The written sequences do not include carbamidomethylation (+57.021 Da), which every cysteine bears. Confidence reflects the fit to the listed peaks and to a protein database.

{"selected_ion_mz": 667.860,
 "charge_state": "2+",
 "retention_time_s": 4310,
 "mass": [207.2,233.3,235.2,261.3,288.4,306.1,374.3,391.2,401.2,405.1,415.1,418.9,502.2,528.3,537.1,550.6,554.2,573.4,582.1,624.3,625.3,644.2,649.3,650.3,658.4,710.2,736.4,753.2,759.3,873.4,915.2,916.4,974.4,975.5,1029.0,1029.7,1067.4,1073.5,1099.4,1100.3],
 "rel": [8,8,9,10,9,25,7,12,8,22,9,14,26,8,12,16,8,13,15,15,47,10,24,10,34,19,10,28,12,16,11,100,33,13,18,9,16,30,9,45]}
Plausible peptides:
1) YAALYQPLFDK[Label:13C(6)], 0.99
Mods: a heavy SILAC label on K11; Theoretical neutral mass: 1333.7014 Da; Explained intensity: 51%; Species: Mus musculus; Neutral mass: 1333.705 Da
Labelled peaks:
y7 916.4
y5 625.3
y9 1100.3
precursor-H2O(2+) 658.4
y6 753.2
b3 306.1
b6 710.2
b9 1067.4
y9(2+) 550.6
b5 582.1
a4 391.2
y3 415.1
a5 554.2
b4-H2O 401.2

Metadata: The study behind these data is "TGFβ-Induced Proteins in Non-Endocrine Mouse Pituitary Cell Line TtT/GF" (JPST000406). This one is from Mus musculus. Conditions of this sample: strain: TtT/GF; material: cultured cells; silac mix: vehicle (light) and SB431542 TGFβ receptor I inhibitor (heavy); fraction: fraction 10. Protein digestion was performed with trypsin. Instrument for these spectra: LTQ Orbitrap. Fragment tolerance: 0.5 m/z.